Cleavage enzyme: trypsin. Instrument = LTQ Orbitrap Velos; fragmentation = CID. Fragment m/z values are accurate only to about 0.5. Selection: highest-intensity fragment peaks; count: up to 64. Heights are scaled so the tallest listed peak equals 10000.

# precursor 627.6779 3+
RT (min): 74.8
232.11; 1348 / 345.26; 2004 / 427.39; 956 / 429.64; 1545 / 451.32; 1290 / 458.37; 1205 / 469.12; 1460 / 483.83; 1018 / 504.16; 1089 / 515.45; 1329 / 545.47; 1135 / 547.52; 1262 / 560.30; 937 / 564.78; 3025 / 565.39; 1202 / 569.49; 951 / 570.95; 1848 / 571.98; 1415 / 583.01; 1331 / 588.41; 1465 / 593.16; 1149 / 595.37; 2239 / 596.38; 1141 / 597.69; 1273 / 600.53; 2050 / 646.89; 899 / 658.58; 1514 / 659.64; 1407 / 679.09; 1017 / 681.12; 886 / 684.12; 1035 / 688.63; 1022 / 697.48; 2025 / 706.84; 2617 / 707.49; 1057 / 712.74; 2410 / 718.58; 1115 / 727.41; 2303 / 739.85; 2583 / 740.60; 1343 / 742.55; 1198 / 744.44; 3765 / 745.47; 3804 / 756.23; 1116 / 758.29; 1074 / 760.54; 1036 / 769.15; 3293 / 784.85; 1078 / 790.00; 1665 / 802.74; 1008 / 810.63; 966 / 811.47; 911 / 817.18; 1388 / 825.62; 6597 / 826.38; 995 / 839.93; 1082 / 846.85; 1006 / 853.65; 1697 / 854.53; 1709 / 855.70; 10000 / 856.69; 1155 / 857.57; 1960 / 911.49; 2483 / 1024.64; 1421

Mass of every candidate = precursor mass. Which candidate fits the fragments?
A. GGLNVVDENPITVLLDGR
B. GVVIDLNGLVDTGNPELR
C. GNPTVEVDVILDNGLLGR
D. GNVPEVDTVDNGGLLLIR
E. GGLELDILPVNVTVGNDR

Candidate C.

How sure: high, 99%
Fragment annotation:
* 232.11 = y2
* 345.26 = y3
* 458.37 = y4
* 515.45 = y5
* 744.44 = y7
* 857.57 = y8
* 593.16 = y11^2
* 706.84 = y13^2
* 855.70 = y16^2
* 697.48 = b7
* 911.49 = b9
* 1024.64 = b10
* 569.49 = b11^2
* 684.12 = b13^2
* 769.15 = b15^2
* 825.62 = b16^2
* 727.41 = y7-NH3
* 451.32 = b5-H2O